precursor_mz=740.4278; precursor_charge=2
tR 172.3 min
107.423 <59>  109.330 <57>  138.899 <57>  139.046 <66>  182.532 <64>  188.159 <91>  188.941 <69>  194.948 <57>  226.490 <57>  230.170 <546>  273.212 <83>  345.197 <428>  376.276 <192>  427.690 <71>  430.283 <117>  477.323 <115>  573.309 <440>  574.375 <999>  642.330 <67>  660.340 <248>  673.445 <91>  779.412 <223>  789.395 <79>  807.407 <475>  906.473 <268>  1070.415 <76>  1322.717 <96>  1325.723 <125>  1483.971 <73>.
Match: [TMT6plex]-DIDSFVPTK[TMT6plex] [99%]
Mass error: +1.6 ppm; From protein: Acetyltransferase component of pyruvate dehydrogenase complex (DLAT, A0A5F9C6Y0); Position in protein: 387-395; Organism: Oryctolagus cuniculus; Neutral mass: 1478.841 Da; Residues whose order the peaks leave open: I2-D3
Labelled peaks:
m/z 230.170: whole tag
m/z 345.197: b1
m/z 376.276: y1
m/z 430.283: a2
m/z 477.323: y2
m/z 573.309: b3
m/z 574.375: y3
m/z 642.330: b4-H2O
m/z 660.340: b4
m/z 673.445: y4
m/z 779.412: a5
m/z 789.395: b5-H2O
m/z 807.407: b5
m/z 906.473: b6

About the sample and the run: Sample organism: Oryctolagus cuniculus. The study tests whether microflow LC-MS/MS can replace nanoflow LC-MS/MS for deep TMT-based proteomics, applied to rabbit left ventricular myocardium from severe daunorubicin-induced cardiomyopathy. Three daunorubicin-treated and three saline control rabbits were TMT-labelled, pooled, and analysed after 1D or 2D (high-pH fractionation) separation. Sample conditions: strain: New Zealand White; material: left ventricular myocardium; tmt channels: daunorubicin-treated and saline control, 3 animals each. The digest was prepared with trypsin. Peptides were fragmented with HCD and the spectra were recorded on Q Exactive.